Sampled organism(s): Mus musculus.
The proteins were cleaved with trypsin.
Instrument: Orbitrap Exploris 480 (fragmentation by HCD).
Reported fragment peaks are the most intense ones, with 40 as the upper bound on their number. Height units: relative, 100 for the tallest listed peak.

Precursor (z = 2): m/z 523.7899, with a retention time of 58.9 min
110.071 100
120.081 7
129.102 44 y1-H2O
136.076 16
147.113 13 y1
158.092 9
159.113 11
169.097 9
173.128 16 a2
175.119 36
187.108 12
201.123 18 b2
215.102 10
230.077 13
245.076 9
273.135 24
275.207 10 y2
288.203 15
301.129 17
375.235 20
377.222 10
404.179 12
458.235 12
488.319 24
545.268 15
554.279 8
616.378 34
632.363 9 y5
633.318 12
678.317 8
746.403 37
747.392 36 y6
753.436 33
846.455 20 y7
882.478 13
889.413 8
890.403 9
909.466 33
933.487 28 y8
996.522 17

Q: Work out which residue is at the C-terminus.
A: Residue: lysine (K).

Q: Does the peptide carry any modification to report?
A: No.

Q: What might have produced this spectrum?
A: LSVDEVEKK
Estimated confidence: high, 99%